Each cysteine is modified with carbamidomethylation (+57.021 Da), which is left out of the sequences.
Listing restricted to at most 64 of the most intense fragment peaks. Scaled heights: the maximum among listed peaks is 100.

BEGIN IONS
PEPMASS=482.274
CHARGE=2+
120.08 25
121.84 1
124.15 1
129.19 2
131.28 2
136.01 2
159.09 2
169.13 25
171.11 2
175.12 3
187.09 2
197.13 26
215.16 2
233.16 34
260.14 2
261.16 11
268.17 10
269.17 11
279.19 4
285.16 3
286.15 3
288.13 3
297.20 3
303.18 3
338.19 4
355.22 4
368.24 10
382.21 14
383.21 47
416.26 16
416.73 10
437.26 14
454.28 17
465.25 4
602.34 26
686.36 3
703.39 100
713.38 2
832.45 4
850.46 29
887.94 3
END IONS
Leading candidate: LFTWLQR [99%]
PTMs: none
Formula: C47H70N12O10
Theoretical neutral mass: 962.5338 Da
Intensity explained: 56%
Bonds covered: 6 of 6
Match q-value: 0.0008
Observed mass: 962.533 Da
Explained peaks: immonium F (120.08); immonium W (159.09); y1 (175.12); a2 (233.16); internal TW-CO (260.14); b2 (261.16); y2-NH3 (286.15); internal TW (288.13); y2 (303.18); y3 (416.26); y6-H2O²⁺ (416.73); y4 (602.34); y5-NH3 (686.36); y5 (703.39); y6-H2O (832.45); y6 (850.46)

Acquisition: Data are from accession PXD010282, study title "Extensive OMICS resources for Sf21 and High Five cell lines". Organisms in this study: Spodoptera frugiperda and Trichoplusia ni. Sample conditions: strain: High Five; material: cells; extract: tryptic peptides, high pH reversed-phase prefractionated; method: MaxQuant Andromeda peak list, HCD FTMS. enzyme=trypsin. Multiply charged fragments may be listed at their singly charged m/z, since the data were charge-deconvoluted.